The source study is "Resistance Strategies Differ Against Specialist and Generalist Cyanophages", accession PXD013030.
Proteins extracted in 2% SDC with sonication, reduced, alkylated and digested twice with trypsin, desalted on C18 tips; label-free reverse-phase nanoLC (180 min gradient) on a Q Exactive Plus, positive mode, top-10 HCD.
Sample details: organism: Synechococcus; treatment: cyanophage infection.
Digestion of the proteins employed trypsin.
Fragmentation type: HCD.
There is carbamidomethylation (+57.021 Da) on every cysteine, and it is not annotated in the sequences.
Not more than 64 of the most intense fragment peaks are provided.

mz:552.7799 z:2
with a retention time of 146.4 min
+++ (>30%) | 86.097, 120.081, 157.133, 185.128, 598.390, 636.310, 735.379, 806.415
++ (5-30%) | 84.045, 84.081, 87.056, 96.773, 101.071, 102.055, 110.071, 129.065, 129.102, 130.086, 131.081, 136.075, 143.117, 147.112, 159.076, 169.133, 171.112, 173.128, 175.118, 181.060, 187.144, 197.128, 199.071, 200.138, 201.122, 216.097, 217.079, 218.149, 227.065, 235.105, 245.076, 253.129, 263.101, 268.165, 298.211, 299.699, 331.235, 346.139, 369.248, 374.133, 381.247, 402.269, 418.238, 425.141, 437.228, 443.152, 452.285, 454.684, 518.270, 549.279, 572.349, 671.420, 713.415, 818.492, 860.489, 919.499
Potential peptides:
1. EDFDPVAIAK: 99%
PTMs: none
Elemental formula: C50H77N11O17
Intensity explained: 46%
Cleavages seen: 7 of 9
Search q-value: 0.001
Measured neutral mass: 1103.545 Da
Ion assignments:
86.10,L/I immonium
120.08,F immonium
598.39,y6
129.10,y1-H2O
84.08,K-NH3 immonium
147.11,y1
218.15,y2
245.08,b2
299.70,y6(2+)
713.42,y7
402.27,y4
84.05,E-H2O immonium
102.06,a1
227.07,b2-H2O
268.17,internal PVA
217.08,a2
374.13,b3-H2O
130.09,y1-NH3
331.24,y3
201.12,y2-NH3
860.49,y8
200.14,y2-H2O
381.25,internal PVAI
452.29,internal PVAIA